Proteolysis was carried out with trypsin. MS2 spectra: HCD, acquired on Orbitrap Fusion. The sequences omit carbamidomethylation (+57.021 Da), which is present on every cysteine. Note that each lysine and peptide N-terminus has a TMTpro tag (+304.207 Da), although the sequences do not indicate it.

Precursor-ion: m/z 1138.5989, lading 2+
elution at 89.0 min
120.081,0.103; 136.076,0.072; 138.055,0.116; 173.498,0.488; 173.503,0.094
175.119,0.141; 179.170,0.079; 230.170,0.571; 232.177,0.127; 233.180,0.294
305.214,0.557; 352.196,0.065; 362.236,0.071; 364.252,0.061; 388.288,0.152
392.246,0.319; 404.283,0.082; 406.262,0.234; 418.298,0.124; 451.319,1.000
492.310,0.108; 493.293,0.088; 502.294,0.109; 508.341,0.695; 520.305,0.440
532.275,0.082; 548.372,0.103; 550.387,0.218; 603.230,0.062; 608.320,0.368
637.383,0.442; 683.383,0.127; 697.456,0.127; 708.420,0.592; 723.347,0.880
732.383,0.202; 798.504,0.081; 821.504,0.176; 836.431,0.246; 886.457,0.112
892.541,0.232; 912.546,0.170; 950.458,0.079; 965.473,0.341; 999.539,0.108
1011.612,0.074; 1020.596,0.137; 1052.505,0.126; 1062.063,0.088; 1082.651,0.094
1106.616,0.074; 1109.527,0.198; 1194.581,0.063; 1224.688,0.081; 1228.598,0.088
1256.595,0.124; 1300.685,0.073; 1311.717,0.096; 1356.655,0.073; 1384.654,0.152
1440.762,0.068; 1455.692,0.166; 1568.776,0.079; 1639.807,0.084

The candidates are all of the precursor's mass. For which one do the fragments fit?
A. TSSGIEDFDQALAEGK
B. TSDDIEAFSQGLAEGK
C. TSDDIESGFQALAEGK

Choice C, TSDDIESGFQALAEGK. Count of matched b and y ions: 14 for A, 16 for B and 23 for C.

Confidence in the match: 0.99
Ions assigned:
y1 451.319
b4 723.347
y2 508.341
y4 708.420
intact tag 305.214
y3 637.383
b3 608.320
b6 965.473
b5 836.431
b1 406.262
y6 892.541
b8 1109.527
y5 821.504
b11 1455.692
b10 1384.654
y7 1020.596
b7 1052.505
b9 1256.595
imm F 120.081
y10 1311.717
b2 493.293
a9 1228.598
b13 1639.807
y9 1224.688
b12 1568.776
a10 1356.655
y11 1440.762